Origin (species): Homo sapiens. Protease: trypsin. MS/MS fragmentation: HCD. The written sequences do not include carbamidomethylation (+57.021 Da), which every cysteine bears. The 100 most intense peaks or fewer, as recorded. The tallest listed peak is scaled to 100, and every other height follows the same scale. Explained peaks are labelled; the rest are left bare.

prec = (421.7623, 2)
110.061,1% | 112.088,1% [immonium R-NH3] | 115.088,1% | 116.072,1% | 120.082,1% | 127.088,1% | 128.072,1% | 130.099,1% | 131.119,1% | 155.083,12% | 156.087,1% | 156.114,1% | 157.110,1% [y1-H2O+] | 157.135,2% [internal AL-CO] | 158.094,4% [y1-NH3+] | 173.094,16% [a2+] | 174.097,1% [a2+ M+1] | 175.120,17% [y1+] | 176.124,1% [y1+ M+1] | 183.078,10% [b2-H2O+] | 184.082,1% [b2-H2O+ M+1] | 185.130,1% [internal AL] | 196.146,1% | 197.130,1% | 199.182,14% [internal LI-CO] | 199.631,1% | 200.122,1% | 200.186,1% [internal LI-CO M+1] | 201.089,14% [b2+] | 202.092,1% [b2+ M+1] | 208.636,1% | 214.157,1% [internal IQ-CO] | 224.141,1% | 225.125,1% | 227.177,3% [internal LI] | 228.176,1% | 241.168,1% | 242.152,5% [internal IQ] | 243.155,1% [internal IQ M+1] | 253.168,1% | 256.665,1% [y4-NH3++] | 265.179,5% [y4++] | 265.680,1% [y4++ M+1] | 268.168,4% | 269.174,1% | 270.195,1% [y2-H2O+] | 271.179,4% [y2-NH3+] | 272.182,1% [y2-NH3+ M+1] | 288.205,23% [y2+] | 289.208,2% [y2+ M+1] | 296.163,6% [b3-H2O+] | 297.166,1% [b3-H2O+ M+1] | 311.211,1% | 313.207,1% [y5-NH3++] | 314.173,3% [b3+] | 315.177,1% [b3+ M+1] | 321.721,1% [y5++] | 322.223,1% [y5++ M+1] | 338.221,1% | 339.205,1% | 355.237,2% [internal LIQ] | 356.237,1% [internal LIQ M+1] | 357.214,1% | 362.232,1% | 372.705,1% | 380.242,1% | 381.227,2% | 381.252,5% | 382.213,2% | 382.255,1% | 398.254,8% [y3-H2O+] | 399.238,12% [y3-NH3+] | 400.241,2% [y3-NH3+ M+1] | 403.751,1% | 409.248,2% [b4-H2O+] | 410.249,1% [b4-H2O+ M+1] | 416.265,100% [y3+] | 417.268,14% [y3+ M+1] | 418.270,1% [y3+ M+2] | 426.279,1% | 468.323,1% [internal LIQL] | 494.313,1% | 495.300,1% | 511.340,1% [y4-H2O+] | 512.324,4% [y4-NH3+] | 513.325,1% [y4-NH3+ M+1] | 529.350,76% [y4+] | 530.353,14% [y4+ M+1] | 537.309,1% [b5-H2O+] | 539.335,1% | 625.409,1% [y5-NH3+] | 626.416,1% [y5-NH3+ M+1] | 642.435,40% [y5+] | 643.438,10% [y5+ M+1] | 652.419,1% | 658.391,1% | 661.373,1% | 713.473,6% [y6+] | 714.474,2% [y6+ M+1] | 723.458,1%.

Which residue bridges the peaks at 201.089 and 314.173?
Observed difference: 113.084. Matching residue: leucine or isoleucine (L/I). Residue mass: 113.084.

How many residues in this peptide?
7 residues long.

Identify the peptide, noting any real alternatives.
EALIQLR (0.99)

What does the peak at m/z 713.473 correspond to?
Peak at m/z 713.473, assigned y6+: the last 6 residues (ALIQLR), charge 1+.

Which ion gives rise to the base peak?
The ion y3+ accounts for m/z 416.265: the last 3 residues (QLR), charge 1+.